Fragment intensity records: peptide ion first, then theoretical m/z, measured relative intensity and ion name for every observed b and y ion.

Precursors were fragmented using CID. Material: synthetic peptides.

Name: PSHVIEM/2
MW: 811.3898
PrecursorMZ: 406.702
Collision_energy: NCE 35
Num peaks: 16
150.058 39 y1
185.092 6 b2
211.113 1 b4++
267.655 8 b5++
279.101 32 y2
314.660 8 y5++
322.151 8 b3
332.177 100 b6++
358.176 2 y6++
392.185 28 y3
421.219 37 b4
491.253 4 y4
534.303 88 b5
628.312 1 y5
663.346 87 b6
715.344 1 y6

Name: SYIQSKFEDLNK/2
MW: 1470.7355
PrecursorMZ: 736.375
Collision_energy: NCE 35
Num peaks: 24
251.103 20 b2
261.156 11 y2
364.187 13 b3
374.240 40 y3
447.240 2 y7++
489.267 24 y4
492.245 7 b4
554.785 7 y9++
579.277 9 b5
611.327 100 y10++
618.309 18 y5
663.322 7 b11++
692.859 29 y11++
707.372 11 b6
765.378 60 y6
854.441 13 b7
893.473 33 y7
980.505 82 y8
983.483 18 b8
1098.510 69 b9
1108.563 31 y9
1211.594 18 b10
1221.647 16 y10
1325.637 11 b11

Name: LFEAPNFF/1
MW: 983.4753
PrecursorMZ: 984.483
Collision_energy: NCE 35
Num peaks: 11
313.155 3 y2
390.202 1 b3
427.198 3 y3
461.239 6 b4
524.250 100 y4
558.292 1 b5
595.287 30 y5
672.335 6 b6
724.330 9 y6
819.404 61 b7
871.398 2 y7

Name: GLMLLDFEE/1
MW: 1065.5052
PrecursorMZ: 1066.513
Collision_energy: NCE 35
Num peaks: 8
415.237 5 b4
528.321 14 b5
643.348 14 b6
652.282 8 y5
765.367 10 y6
790.417 74 b7
896.407 13 y7
919.459 100 b8

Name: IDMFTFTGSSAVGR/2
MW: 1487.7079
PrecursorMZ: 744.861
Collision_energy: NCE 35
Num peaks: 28
229.118 2 b2
232.140 13 y2
331.209 13 y3
360.159 12 b3
402.246 14 y4
489.278 29 y5
491.751 1 y10++
507.227 10 b4
565.285 4 y11++
576.310 29 y6
608.275 15 b5
630.806 27 y12++
633.331 100 y7
688.319 3 y13++
734.379 42 y8
755.343 10 b6
856.391 14 b7
881.448 84 y9
913.412 8 b8
982.495 98 y10
1000.444 6 b9
1087.476 4 b10
1129.564 26 y11
1158.514 5 b11
1257.582 21 b12
1260.604 6 y12
1314.604 3 b13
1375.631 2 y13

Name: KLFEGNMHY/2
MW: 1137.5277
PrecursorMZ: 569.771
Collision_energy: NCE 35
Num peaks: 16
182.081 2 y1
242.186 8 b2
319.140 14 y2
389.255 7 b3
449.182 2 y7++
450.181 4 y3
479.234 100 b8++
505.724 1 y8++
518.297 7 b4
621.245 23 y5
689.362 3 b6
750.288 18 y6
820.402 38 b7
897.356 65 y7
957.461 6 b8
1010.440 43 y8

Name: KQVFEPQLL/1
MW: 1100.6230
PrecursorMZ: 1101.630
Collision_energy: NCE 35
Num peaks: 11
356.229 3 b3
470.297 23 y4
503.298 5 b4
599.340 4 y5
632.340 100 b5
729.393 4 b6
746.408 5 y6
845.477 3 y7
857.452 18 b7
970.536 99 b8
973.535 8 y8

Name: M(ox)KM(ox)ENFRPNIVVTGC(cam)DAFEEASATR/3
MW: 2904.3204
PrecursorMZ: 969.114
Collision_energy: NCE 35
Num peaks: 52
333.633 2 b5++
347.204 3 y3
407.167 3 b6++
434.236 10 y4
455.717 5 y8++
485.218 2 b7++
505.273 11 y5
548.749 2 y10++
552.216 7 b4
634.315 25 y6
647.308 13 b10++
657.275 10 y12++
666.259 5 b5
696.842 49 b11++
707.799 13 y13++
746.376 44 b12++
757.333 8 y14++
763.358 28 y7
796.900 31 b13++
813.327 21 b6
825.411 30 b14++
863.409 10 y16++
905.426 100 b15++
910.427 49 y8
920.431 21 y17++
962.939 2 b16++
981.464 41 y9
998.458 7 b17++
1047.008 28 y19++
1066.481 8 b8
1071.992 5 b18++
1096.491 20 y10
1120.542 15 y20++
1136.513 18 b19++
1177.563 3 y21++
1180.524 13 b9
1201.035 8 b20++
1236.553 16 b21++
1242.085 26 y22++
1256.521 25 y11
1280.069 7 b22++
1293.608 3 b10
1313.543 44 y12
1315.588 48 b23++
1366.112 16 b24++
1379.650 3 y24++
1392.676 3 b11
1414.590 54 y13
1491.745 10 b12
1513.659 25 y14
1612.727 8 y15
1649.814 2 b14

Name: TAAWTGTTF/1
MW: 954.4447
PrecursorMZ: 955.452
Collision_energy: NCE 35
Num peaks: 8
430.208 5 b4
526.251 71 y5
531.256 26 b5
588.278 12 b6
689.325 31 b7
712.330 52 y6
783.367 38 y7
790.373 100 b8

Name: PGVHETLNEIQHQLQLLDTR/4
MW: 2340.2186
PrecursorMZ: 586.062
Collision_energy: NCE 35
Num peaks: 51
175.119 1 y1
252.642 5 y4++
260.629 2 b5++
276.167 68 y2
309.184 5 y5++
311.153 5 b6++
367.695 9 b7++
373.214 4 y6++
391.194 38 y3
424.717 13 b8++
429.756 2 y7++
452.562 3 b12+++
455.593 2 y11+++
489.238 39 b9++
493.785 2 y8++
495.248 37 b13+++
504.278 45 y4
520.251 2 b5
532.943 27 b14+++
536.622 12 y13+++
545.780 15 b10++
562.315 10 y9++
574.316 3 y14+++
575.629 57 b15+++
607.999 6 y15+++
609.809 6 b11++
613.323 22 b16+++
617.362 69 y5
621.299 4 b6
626.344 15 y10++
651.018 6 b17+++
678.339 9 b12++
682.886 13 y11++
689.360 16 b18+++
729.722 2 y18+++
734.383 12 b7
742.368 19 b13++
745.420 16 y6
747.407 17 y12++
748.729 11 y19+++
798.910 46 b14++
804.429 34 y13++
848.426 4 b8
858.504 6 y7
860.971 3 y14++
862.939 100 b15++
911.495 13 y15++
919.481 50 b16++
976.016 2 y16++
977.469 7 b9
986.563 2 y8

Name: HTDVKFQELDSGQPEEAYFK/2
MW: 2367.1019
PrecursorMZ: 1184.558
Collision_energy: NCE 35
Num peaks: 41
354.141 4 b3
453.209 9 b4
457.245 5 y3
528.282 11 y4
581.304 11 b5
657.324 11 y5
692.325 4 y12++
728.373 6 b6
756.846 2 y13++
791.878 1 b14++
820.876 2 y14++
856.431 11 b7
883.420 77 y7
894.410 1 y15++
920.921 3 b16++
956.440 5 b17++
958.457 5 y16++
985.474 19 b8
1007.991 20 y17++
1011.478 5 y8
1037.971 19 b18++
1065.505 18 y18++
1068.500 19 y9
1098.558 26 b9
1111.505 28 b19++
1116.029 19 y19++
1155.532 100 y10
1213.585 64 b10
1270.559 34 y11
1300.617 13 b11
1357.638 8 b12
1383.643 28 y12
1485.697 67 b13
1512.685 19 y13
1582.750 2 b14
1640.744 12 y14
1711.792 11 b15
1787.812 25 y15
1840.835 9 b16
1911.872 8 b17
1915.907 9 y16

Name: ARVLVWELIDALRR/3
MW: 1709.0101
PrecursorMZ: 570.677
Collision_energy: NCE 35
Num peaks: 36
175.119 16 y1
220.653 5 b4++
222.656 5 y3++
228.146 14 b2
258.174 89 y4++
270.187 3 b5++
315.688 8 y5++
327.214 8 b3
331.220 3 y2
363.227 8 b6++
372.230 16 y6++
427.748 14 b7++
428.772 73 y7++
440.298 22 b4
444.304 24 y3
484.290 38 b8++
493.293 22 y8++
515.341 100 y4
540.832 62 b9++
586.333 11 y9++
598.345 5 b10++
630.368 22 y5
633.864 5 b11++
635.867 16 y10++
690.406 5 b12++
692.409 51 y11++
725.446 35 b6
741.943 95 y12++
743.452 43 y6
768.456 95 b13++
819.994 5 y13++
854.488 59 b7
856.536 14 y7
967.572 27 b8
1195.683 35 b10
1266.720 3 b11